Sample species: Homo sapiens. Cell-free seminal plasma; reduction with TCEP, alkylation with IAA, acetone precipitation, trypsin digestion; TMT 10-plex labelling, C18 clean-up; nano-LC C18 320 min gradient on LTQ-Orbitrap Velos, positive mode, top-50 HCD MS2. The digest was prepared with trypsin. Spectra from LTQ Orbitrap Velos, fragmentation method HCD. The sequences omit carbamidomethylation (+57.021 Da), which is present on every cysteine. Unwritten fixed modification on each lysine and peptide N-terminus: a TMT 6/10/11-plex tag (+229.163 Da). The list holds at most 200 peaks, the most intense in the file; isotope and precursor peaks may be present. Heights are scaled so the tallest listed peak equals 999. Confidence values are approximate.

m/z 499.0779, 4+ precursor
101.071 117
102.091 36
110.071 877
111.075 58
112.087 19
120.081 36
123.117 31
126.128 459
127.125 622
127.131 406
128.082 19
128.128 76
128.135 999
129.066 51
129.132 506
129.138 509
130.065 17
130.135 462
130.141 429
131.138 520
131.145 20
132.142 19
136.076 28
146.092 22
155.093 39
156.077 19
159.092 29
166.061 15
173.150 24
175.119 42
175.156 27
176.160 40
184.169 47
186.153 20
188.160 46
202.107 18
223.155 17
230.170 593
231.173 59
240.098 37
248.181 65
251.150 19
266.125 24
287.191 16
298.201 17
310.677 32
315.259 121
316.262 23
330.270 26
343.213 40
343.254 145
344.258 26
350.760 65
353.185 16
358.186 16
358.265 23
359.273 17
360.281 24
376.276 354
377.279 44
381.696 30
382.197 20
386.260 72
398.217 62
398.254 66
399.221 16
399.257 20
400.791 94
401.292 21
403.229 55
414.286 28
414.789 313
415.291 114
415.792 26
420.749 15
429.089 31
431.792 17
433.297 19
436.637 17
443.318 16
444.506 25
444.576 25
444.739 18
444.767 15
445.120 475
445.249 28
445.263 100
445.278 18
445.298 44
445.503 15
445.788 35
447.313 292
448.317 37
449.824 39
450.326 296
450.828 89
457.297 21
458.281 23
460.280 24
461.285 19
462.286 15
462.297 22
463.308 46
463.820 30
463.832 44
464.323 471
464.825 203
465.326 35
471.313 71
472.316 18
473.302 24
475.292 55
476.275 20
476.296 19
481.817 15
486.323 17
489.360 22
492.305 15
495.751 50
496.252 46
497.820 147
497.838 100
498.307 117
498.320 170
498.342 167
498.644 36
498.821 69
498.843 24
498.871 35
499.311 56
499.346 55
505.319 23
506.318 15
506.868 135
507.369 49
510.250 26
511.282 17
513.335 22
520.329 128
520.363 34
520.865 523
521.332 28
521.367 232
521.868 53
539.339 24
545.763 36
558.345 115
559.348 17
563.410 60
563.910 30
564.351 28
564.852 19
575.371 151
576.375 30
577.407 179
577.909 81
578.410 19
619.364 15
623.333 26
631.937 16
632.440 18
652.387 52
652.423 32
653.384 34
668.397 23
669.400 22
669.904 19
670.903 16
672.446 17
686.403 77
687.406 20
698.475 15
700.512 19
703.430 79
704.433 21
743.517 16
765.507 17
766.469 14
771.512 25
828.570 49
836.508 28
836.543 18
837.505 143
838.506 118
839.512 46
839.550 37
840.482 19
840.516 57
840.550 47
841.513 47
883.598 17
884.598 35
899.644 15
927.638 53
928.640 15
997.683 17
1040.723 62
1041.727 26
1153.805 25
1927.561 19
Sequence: LKQVLLHQQAK
Confidence: 99%
Lower-ranked matches: nothing close
Bond coverage: 10 of 10
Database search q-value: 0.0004
From protein: Lactotransferrin (LTF, P02788)
Protein positions: 628-638
Order taken from the database: none
Fragment annotation:
376.276 → y1
447.313 → y2
575.371 → y3
703.430 → y4
840.482 → y5
420.749 → y5^2
343.254 → b1
700.512 → b2
350.760 → b2^2
828.570 → b3
414.789 → b3^2
927.638 → b4
464.323 → b4^2
1040.723 → b5
520.865 → b5^2
1153.805 → b6
577.407 → b6^2
358.265 → y1-H2O
558.345 → y3-NH3
686.403 → y4-NH3
315.259 → a1
899.644 → a4
223.155 → internal LH-CO
251.150 → internal LH
266.125 → internal HQ
486.323 → internal KQ
698.475 → internal KQVL
101.071 → imm(Q)
110.071 → imm(H)
230.170 → intact tag
126.128 → tag reporter
127.125 → tag reporter
127.131 → tag reporter
128.128 → tag reporter
128.135 → tag reporter
129.132 → tag reporter
129.138 → tag reporter
130.135 → tag reporter
130.141 → tag reporter
131.138 → tag reporter
131.145 → tag reporter
111.075 → imm(H) 13C
132.142 → tag reporter 13C
231.173 → intact tag 13C
316.262 → a1 13C
344.258 → b1 13C
377.279 → y1 13C
415.291 → b3^2 13C
415.792 → b3^2 13C2
448.317 → y2 13C
464.825 → b4^2 13C
465.326 → b4^2 13C2
521.367 → b5^2 13C
521.868 → b5^2 13C2
559.348 → y3-NH3 13C
576.375 → y3 13C
577.909 → b6^2 13C
578.410 → b6^2 13C2
687.406 → y4-NH3 13C
704.433 → y4 13C
928.640 → b4 13C
1041.727 → b5 13C